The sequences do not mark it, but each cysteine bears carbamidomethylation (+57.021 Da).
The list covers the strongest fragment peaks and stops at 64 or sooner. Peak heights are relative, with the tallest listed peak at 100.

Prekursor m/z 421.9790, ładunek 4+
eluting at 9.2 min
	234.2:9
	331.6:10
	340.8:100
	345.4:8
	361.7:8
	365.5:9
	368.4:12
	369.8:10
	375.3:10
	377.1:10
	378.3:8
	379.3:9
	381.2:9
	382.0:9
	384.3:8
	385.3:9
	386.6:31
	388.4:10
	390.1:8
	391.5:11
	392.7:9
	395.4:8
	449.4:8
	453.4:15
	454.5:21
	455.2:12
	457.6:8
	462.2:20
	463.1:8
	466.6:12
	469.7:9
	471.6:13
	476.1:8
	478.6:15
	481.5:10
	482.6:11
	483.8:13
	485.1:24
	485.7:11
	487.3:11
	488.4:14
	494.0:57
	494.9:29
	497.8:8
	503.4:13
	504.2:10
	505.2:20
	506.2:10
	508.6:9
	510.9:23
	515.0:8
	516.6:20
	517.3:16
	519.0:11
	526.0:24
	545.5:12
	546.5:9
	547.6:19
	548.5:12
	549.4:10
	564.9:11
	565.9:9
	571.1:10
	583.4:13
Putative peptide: K(+8)DVHM(ox)PK(+8)HPELADK(+8) [fairly high, 95%]
Calculated monoisotopic mass: 1683.8829 Da
Share of listed intensity explained: 20%
Bonds covered: 5 of 13
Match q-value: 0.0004
Precursor neutral mass: 1683.887 Da
Order not fixed by the main ion series: K1-H4, P6-H8, L11-K14
Peaks accounted for: 340.8 [y6²⁺], 454.5 [y4], 488.4 [b4], 503.4 [b8²⁺], 526.0 [y9²⁺], 583.4 [y5]

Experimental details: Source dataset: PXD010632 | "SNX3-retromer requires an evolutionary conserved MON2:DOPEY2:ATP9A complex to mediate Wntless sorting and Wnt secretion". The sample analysed here came from Homo sapiens. Conditions of this sample: strain: RPE-1; material: cell lysate; extract: GFP nanotrap immunoprecipitation; silac channels: GFP (light), GFP-SNX3 (medium), GFP-SNX12 (heavy). The digesting enzyme was trypsin. How were the spectra acquired? On LTQ Orbitrap Velos, using CID. MS2 resolution: low (0.5 m/z tolerance).